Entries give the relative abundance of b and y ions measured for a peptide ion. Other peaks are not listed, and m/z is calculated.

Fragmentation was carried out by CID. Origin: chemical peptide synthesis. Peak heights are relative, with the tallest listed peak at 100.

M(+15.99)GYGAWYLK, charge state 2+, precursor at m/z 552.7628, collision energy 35
BEGIN PEAKS
#1 205.064:11 "b2+"
#2 260.197:9 "y2+"
#3 340.692:5 "y5++"
#4 368.127:42 "b3+"
#5 369.203:3 "y6++"
#6 423.260:22 "y3+"
#7 425.149:5 "b4+"
#8 450.734:8 "y7++"
#9 496.186:8 "b5+"
#10 609.340:23 "y4+"
#11 680.377:12 "y5+"
#12 682.265:6 "b6+"
#13 737.398:100 "y6+"
#14 845.329:8 "b7+"
#15 900.461:26 "y7+"
#16 957.483:12 "y8+"
#17 958.413:17 "b8+"
END PEAKS

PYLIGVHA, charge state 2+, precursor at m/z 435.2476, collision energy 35
BEGIN PEAKS
#1 227.114:15 "y2+"
#2 261.123:59 "b2+"
#3 305.190:1 "y6++"
#4 326.182:4 "y3+"
#5 374.207:41 "b3+"
#6 383.204:34 "y4+"
#7 386.721:2 "y7++"
#8 390.724:67 "b7++"
#9 487.292:9 "b4+"
#10 496.288:43 "y5+"
#11 544.313:4 "b5+"
#12 609.372:100 "y6+"
#13 643.381:13 "b6+"
#14 772.435:20 "y7+"
#15 780.440:1 "b7+"
END PEAKS

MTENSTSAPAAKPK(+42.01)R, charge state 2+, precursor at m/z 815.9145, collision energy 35
BEGIN PEAKS
#1 345.224:3 "y2+"
#2 405.253:3 "y7++"
#3 440.772:1 "y8++"
#4 442.277:49 "y3+"
#5 476.181:3 "b4+"
#6 484.288:3 "y9++"
#7 534.812:2 "y10++"
#8 563.213:2 "b5+"
#9 570.372:24 "y4+"
#10 578.328:4 "y11++"
#11 635.349:19 "y12++"
#12 641.409:11 "y5+"
#13 664.261:1 "b6+"
#14 699.870:11 "y13++"
#15 712.446:4 "y6+"
#16 750.394:10 "y14++"
#17 751.293:5 "b7+"
#18 809.499:100 "y7+"
#19 822.330:2 "b8+"
#20 880.536:25 "y8+"
#21 967.568:27 "y9+"
#22 990.420:1 "b10+"
#23 1061.457:4 "b11+"
#24 1068.616:17 "y10+"
#25 1155.648:8 "y11+"
#26 1189.552:4 "b12+"
#27 1269.691:3 "y12+"
#28 1398.734:1 "y13+"
#29 1456.710:3 "b14+"
END PEAKS

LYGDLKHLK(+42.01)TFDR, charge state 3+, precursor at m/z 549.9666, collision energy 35
BEGIN PEAKS
#1 175.119:2 "y1+"
#2 277.155:7 "b2+"
#3 411.229:7 "y6++"
#4 414.224:1 "b7++"
#5 437.214:1 "y3+"
#6 449.203:2 "b4+"
#7 470.766:1 "b8++"
#8 479.759:5 "y7++"
#9 538.262:17 "y4+"
#10 543.806:10 "y8++"
#11 562.287:1 "b5+"
#12 600.348:16 "y9++"
#13 657.862:6 "y10++"
#14 686.373:100 "y11++"
#15 708.367:3 "y5+"
#16 737.390:9 "b12++"
#17 767.904:35 "y12++"
#18 821.452:2 "y6+"
#19 827.441:2 "b7+"
#20 958.510:3 "y7+"
END PEAKS

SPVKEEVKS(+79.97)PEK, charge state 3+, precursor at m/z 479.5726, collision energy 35
BEGIN PEAKS
#1 147.113:8 "y1+"
#2 185.092:10 "b2+"
#3 276.155:4 "y2+"
#4 284.160:8 "b3+"
#5 334.654:40 "y5++"
#6 335.674:12 "b6++"
#7 373.208:68 "y3+"
#8 384.189:100 "y6++"
#9 385.208:8 "b7++"
#10 412.255:10 "b4+"
#11 448.710:8 "y7++"
#12 449.256:22 "b8++"
#13 513.231:4 "y8++"
#14 532.755:10 "b9++"
#15 540.207:15 "y4+"
#16 541.298:10 "b5+"
#17 577.279:53 "y9++"
#18 581.281:7 "b10++"
#19 626.813:51 "y10++"
#20 645.802:43 "b11++"
#21 668.302:12 "y5+"
#22 670.341:58 "b6+"
#23 675.339:12 "y11++"
#24 767.370:2 "y6+"
#25 769.409:22 "b7+"
#26 897.504:4 "b8+"
END PEAKS

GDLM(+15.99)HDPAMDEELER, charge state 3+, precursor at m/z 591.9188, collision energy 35
BEGIN PEAKS
#1 175.119:6 "y1+"
#2 286.140:3 "b3+"
#3 304.162:34 "y2+"
#4 343.134:6 "b6++"
#5 391.661:9 "b7++"
#6 395.682:17 "y6++"
#7 417.246:51 "y3+"
#8 427.179:63 "b8++"
#9 433.175:9 "b4+"
#10 461.203:51 "y7++"
#11 492.699:100 "b9++"
#12 496.721:6 "y8++"
#13 545.248:40 "y9++"
#14 546.288:60 "y4+"
#15 550.213:54 "b10++"
#16 570.234:74 "b5+"
#17 602.761:3 "y10++"
#18 614.734:23 "b11++"
#19 671.291:9 "y11++"
#20 675.331:51 "y5+"
#21 679.255:43 "b12++"
#22 685.261:29 "b6+"
#23 735.797:31 "b13++"
#24 744.808:9 "y12++"
#25 790.358:97 "y6+"
#26 800.319:20 "b14++"
#27 801.350:17 "y13++"
#28 853.351:51 "b8+"
#29 921.398:51 "y7+"
#30 984.391:26 "b9+"
#31 992.435:6 "y8+"
#32 1099.418:6 "b10+"
END PEAKS

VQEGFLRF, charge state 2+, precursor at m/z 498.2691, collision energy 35
BEGIN PEAKS
#1 166.086:5 "y1+"
#2 228.134:36 "b2+"
#3 322.187:8 "y2+"
#4 357.177:15 "b3+"
#5 384.706:1 "y6++"
#6 414.198:2 "b4+"
#7 415.730:34 "b7++"
#8 435.271:10 "y3+"
#9 448.735:10 "y7++"
#10 561.267:4 "b5+"
#11 582.340:4 "y4+"
#12 639.361:29 "y5+"
#13 674.351:3 "b6+"
#14 768.404:100 "y6+"
#15 830.452:7 "b7+"
END PEAKS

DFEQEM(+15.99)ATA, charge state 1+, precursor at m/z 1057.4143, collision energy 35
BEGIN PEAKS
#1 520.204:2 "b4+"
#2 538.218:3 "y5+"
#3 649.246:5 "b5+"
#4 666.276:4 "y6+"
#5 795.319:4 "y7+"
#6 796.282:15 "b6+"
#7 867.319:58 "b7+"
#8 968.367:100 "b8+"
END PEAKS

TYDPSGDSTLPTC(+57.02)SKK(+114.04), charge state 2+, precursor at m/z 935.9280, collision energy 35
BEGIN PEAKS
#1 380.145:2 "b3+"
#2 389.251:2 "y2+"
#3 476.283:4 "y3+"
#4 621.251:1 "b6+"
#5 636.313:4 "y4+"
#6 654.317:1 "y11++"
#7 697.833:2 "y12++"
#8 736.278:4 "b7+"
#9 737.361:9 "y5+"
#10 746.359:100 "y13++"
#11 803.872:23 "y14++"
#12 823.310:2 "b8+"
#13 834.414:85 "y6+"
#14 924.358:2 "b9+"
#15 947.498:7 "y7+"
#16 1037.442:25 "b10+"
#17 1048.546:4 "y8+"
#18 1135.578:10 "y9+"
#19 1235.543:1 "b12+"
#20 1250.604:2 "y10+"
#21 1307.626:3 "y11+"
#22 1394.658:1 "y12+"
#23 1395.573:2 "b13+"
#24 1491.711:4 "y13+"
#25 1606.738:1 "y14+"
#26 1610.700:3 "b15+"
END PEAKS